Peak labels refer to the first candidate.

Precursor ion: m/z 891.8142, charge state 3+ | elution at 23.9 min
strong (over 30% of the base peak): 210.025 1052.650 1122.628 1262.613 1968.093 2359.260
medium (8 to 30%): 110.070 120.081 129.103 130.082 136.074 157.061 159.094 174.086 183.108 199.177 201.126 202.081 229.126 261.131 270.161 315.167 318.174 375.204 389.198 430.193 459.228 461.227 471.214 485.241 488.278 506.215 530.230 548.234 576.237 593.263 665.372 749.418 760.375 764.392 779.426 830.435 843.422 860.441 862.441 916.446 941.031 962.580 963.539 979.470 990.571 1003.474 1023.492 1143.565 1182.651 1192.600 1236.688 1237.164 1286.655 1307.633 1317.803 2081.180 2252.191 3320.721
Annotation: 318.174 y4, 488.278 y6 +VA, 1052.650 y12, 1317.803 y14 +HK, 941.031 y19(2+), 1968.093 y20 +S, 2081.180 y21 +L, 1122.628 y22(2+) +Y, 2359.260 y23 +D, 1236.688 y24(2+) +L, 202.081 b2 +NS, 315.167 b3 +L, 430.193 b4 +D, 593.263 b5 +Y, 129.103 y1-H2O, 576.237 b5-NH3, 174.086 a2, 110.070 H immonium, 120.081 F immonium, 136.074 Y immonium
Peptide: NSLDYLSSSEFIHKPVALLAVAGGGK
Estimated confidence: 90%
Mods: none
Formula: C121H193N31O37
Error: +1.3 ppm
Intensity explained: 40%
Precursor neutral mass: 2672.421 Da
Residues the ladder does not order: N1-S2, S8-I12, H13-K14, P15-A20, V21-A22, G23-K26

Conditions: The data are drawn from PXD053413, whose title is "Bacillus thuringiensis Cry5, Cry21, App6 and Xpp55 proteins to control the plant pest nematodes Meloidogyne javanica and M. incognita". Organism(s): Bacillus thuringiensis. The digesting enzyme was trypsin. MS instrument: TripleTOF 6600.